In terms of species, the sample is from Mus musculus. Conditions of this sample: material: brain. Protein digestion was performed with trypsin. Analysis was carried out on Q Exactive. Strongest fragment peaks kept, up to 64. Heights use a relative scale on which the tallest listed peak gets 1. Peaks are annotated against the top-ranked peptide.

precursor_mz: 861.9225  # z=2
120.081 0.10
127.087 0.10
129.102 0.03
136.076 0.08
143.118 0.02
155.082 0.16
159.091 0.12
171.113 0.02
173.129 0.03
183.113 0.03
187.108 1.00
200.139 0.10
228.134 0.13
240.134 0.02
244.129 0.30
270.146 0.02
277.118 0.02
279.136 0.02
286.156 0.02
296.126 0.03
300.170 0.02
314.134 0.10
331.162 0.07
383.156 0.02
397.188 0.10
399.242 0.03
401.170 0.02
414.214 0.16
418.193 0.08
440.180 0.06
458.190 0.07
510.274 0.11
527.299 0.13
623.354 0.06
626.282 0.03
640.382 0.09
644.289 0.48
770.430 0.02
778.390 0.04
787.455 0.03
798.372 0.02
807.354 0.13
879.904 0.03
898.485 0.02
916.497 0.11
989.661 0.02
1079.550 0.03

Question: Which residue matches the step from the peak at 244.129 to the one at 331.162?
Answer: The step is 87.033; serine (S) has residue mass 87.032 and matches it.

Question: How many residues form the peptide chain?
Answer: Residues: 15.

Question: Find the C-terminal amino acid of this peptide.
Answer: Alanine (A)

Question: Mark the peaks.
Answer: 120.08 [imm F], 127.09 [GP-CO internal], 136.08 [imm Y], 155.08 [GP internal], 159.09 [imm W], 187.11 [y2], 200.14 [a2], 228.13 [b2], 244.13 [y3], 277.12 [FE internal], 286.16 [VW internal], 296.13 [PES-H2O internal], 300.17 [WL internal], 314.13 [PES internal], 331.16 [y4], 397.19 [b3-NH3], 399.24 [VWL internal], 401.17 [PESS internal], 414.21 [b3], 418.19 [y5], 440.18 [FEY internal], 458.19 [PESSG internal], 510.27 [b4-NH3], 527.30 [b4], 623.35 [b5-NH3], 626.28 [y7-H2O], 640.38 [b5], 644.29 [y7], 770.43 [b6-NH3], 787.46 [b6], 807.35 [y8], 898.49 [b7-H2O], 916.50 [b7], 1079.55 [b8]

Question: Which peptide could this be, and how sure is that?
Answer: QVWLLFEYPESSGPA
Estimated confidence: 99%

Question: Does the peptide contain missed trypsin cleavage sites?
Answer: No site was missed.

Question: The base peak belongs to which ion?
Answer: m/z 187.108 is assigned as y2, that is, the last 2 residues (PA), charge 1+.